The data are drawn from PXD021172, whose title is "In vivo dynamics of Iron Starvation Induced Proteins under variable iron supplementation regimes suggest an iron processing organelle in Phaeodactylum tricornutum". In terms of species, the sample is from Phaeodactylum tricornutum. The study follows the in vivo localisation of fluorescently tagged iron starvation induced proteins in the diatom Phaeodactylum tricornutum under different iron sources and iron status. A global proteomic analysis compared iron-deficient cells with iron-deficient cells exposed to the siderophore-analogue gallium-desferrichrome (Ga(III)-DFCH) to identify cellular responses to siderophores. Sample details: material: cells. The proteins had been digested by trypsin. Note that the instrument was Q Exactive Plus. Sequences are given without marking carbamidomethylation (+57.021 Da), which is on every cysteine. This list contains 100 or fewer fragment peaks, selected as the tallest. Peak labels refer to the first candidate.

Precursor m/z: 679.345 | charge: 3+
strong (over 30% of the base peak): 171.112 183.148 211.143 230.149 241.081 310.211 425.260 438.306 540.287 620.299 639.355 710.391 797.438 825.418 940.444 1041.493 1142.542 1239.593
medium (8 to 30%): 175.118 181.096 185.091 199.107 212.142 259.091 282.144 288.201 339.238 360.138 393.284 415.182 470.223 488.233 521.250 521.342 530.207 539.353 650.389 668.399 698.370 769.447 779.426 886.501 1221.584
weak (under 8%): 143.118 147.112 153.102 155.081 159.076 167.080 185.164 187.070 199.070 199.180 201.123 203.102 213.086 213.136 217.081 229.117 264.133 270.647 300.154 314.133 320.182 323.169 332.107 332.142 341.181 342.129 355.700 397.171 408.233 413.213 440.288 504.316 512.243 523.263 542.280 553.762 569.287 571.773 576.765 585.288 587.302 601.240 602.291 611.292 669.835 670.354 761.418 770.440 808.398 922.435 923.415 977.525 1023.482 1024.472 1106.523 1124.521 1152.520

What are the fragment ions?
mz,ion
143.118,int(AV-CO)
159.076,int(DA-CO)
171.112,int(AV)
175.118,y_1
181.096,int(PT-H2O)
183.148,int(PL-CO)
185.091,int(TT-H2O)
187.070,int(DA)
199.070,int(TD-H2O)
199.107,int(PT)
203.102,int(TT)
211.143,int(PL)
213.136,y_3 2+
217.081,int(TD)
230.149,int(TK)
241.081,b_2-H2O
259.091,b_2
270.647,y_4 2+
282.144,int(PTT-H2O)
288.201,y_2
300.154,int(PTT)
310.211,int(PLV)
320.182,y_5 2+
332.107,int(TDD)
332.142,a_3
339.238,int(KPL)
342.129,b_3-H2O
355.700,y_6 2+
360.138,b_3
408.233,y_3-NH3
413.213,y_7 2+
415.182,int(PTTD)
425.260,y_3
438.306,int(KPLV)
440.288,int(TKPL)
470.223,b_4-H2O
488.233,b_4
512.243,y_9-H2O 2+
521.250,y_9 2+
523.263,y_4-NH3
530.207,int(PTTDD)
540.287,y_4
571.773,y_10 2+
585.288,b_5
601.240,int(PTTDDA)
611.292,y_11-H2O 2+
620.299,y_11 2+
639.355,y_5
669.835,y_12 2+
698.370,b_6
710.391,y_6
769.447,a_7
779.426,b_7-H2O
797.438,b_7
808.398,y_7-NH3
825.418,y_7
922.435,y_8-H2O
923.415,y_8-NH3
940.444,y_8
977.525,b_9-H2O
1023.482,y_9-H2O
1024.472,y_9-NH3
1041.493,y_9
1124.521,y_10-H2O
1142.542,y_10
1221.584,y_11-H2O
1239.593,y_11

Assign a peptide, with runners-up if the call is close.
(+42.01)-SETKPLVPTTDDAVDHLR 90%

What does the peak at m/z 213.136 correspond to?
At m/z 213.136: y_3 2+, corresponding to the last 3 residues (HLR), charge 2+.

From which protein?
Uncharacterized protein (PTTT1_LOCUS27107, A0A8J9X4R0), residues 2 to 19.

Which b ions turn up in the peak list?
b2, b3, b4, b5, b6 and b7.

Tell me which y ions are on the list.
y1, y2, y3, y4, y5, y6, y7, y8, y9, y10, y11 and y12.